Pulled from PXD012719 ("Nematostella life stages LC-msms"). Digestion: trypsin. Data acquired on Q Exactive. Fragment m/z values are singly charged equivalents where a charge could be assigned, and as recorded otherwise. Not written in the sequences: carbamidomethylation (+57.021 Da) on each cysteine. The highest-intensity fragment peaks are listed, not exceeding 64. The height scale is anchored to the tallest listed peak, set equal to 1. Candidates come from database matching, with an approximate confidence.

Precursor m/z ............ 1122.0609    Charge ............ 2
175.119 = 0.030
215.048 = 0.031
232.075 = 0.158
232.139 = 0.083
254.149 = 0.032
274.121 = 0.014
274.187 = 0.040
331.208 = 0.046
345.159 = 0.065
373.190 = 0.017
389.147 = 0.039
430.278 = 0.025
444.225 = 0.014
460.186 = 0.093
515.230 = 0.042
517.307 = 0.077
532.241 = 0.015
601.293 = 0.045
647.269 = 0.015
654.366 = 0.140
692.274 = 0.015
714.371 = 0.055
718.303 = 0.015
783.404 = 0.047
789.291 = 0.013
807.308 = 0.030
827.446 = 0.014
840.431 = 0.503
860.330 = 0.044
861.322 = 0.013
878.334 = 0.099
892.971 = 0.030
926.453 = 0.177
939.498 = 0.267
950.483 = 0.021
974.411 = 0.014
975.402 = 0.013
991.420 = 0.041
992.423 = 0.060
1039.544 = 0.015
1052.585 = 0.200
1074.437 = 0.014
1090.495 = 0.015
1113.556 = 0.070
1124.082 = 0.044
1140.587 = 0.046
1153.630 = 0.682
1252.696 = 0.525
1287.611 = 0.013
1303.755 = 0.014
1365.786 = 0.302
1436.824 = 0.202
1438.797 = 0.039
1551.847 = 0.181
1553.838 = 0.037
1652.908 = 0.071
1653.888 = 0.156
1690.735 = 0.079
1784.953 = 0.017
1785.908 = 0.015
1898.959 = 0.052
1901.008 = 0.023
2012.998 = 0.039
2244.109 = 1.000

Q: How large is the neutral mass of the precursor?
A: From (m/z − 1.00728) × 2 we get 2242.107 Da.

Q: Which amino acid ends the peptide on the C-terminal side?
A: Arginine, symbol R.

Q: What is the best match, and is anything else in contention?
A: ACIDMTDALVTLVGEHSVVGR 99%

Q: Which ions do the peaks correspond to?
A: 175.12 y(1) | 232.14 y(2) | 331.21 y(3) | 430.28 y(4) | 517.31 y(5) | 654.37 y(6) | 783.40 y(7) | 840.43 y(8) | 939.50 y(9) | 1052.59 y(10) | 1153.63 y(11) | 1252.70 y(12) | 1365.79 y(13) | 1436.82 y(14) | 1551.85 y(15) | 1652.91 y(16) | 1898.96 y(18) | 232.08 b(2) | 345.16 b(3) | 460.19 b(4) | 692.27 b(6) | 807.31 b(7) | 878.33 b(8) | 991.42 b(9) | 1090.50 b(10) | 789.29 b(7)-H2O | 860.33 b(8)-H2O | 1113.56 parent-NH3 2+ | 274.12 int CI | 389.15 int CID

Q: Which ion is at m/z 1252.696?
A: The peak at m/z 1252.696 comes from y(12), that is, the last 12 residues (VTLVGEHSVVGR), charge 1+.

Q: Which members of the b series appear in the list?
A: b2, b3, b4, b6, b7, b8, b9 and b10.

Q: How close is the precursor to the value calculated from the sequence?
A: Computed m/z 1122.0616, giving -0.6 ppm error.